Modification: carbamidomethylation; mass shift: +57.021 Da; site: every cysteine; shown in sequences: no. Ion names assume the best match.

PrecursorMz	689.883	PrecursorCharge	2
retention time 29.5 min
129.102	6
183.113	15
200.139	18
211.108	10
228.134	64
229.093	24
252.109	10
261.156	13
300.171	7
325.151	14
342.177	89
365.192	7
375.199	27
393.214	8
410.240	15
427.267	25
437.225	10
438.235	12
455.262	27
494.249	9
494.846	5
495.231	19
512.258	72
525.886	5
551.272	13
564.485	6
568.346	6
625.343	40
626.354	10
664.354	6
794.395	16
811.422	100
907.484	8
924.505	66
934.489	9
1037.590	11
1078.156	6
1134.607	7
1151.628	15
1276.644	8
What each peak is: y1-18 at 129.102, a2 at 200.139, b2-17 at 211.108, b2 at 228.134, int. NN at 229.093, int. HN at 252.109, y2 at 261.156, int. IW at 300.171, b3-17 at 325.151, b3 at 342.177, int. IHN at 365.192, y3 at 375.199, a4 at 427.267, b4-17 at 438.235, b4 at 455.262, y4-18 at 494.249, y4-17 at 495.231, y4 at 512.258, int. WIHN at 551.272, b5 at 568.346, y5 at 625.343, y6-17 at 794.395, y6 at 811.422, y7-17 at 907.484, y7 at 924.505, y8 at 1037.590, y9-17 at 1134.607, y9 at 1151.628
Match: LNNLIWIHNNK (confident)
Mods: none
Calculated mass: 1377.7517 Da
Explained intensity: 88%
Bond coverage: 8 of 10
Observed mass: 1377.751 Da
Residues the ladder does not order: L1-N2, N10-K11

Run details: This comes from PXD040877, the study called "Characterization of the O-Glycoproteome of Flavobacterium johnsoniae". The sample comes from Flavobacterium johnsoniae UW101. The proteins underwent trypsin digestion. Analysis was carried out on Orbitrap Fusion Lumos.